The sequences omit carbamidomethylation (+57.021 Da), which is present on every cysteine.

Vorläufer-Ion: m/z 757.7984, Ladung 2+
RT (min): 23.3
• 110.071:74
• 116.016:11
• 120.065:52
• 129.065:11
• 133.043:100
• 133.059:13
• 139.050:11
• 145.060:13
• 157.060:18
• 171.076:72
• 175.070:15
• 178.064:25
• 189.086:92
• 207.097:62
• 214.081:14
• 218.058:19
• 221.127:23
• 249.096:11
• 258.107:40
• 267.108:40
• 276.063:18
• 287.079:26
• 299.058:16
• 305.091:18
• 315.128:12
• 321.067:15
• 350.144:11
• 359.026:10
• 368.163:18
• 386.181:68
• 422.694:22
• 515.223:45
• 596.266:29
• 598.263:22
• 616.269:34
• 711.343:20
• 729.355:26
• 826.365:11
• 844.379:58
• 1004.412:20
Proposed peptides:
1. TFHETLDCCGSST, 99%
Modified residues: only the fixed ones; Chemical formula: C60H91N17O25S2; Precursor error: +0.6 ppm; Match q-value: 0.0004; Cleavage: one end was not made by the enzyme
Assigned peaks: 110.071 = imm. H, 120.065 = y1, 133.043 = imm. C(cam), 145.060 = int(GS), 157.060 = int(SS-H2O), 175.070 = int(SS), 189.086 = y2-H2O, 207.097 = y2, 218.058 = int(CG), 221.127 = a2, 249.096 = int(HE-H2O), 267.108 = int(HE), 276.063 = int(DC), 287.079 = int(CGS-H2O), 305.091 = int(CGS), 321.067 = int(CC), 386.181 = b3, 422.694 = b7(2+), 515.223 = b4, 598.263 = b5-H2O, 616.269 = b5, 711.343 = b6-H2O, 729.355 = b6, 826.365 = b7-H2O, 844.379 = b7, 1004.412 = b8

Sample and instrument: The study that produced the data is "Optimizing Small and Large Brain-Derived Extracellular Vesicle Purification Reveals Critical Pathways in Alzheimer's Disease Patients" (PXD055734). The specimen is from Homo sapiens. The sample: material: brain-derived extracellular vesicles (prefrontal cortex, post-mortem); clinical group: Alzheimer's disease; extract: enriched-small extracellular vesicles; brain dissociation enzyme: collagenase. Enzyme: trypsin. Spectra were acquired by HCD fragmentation; the instrument was Q Exactive.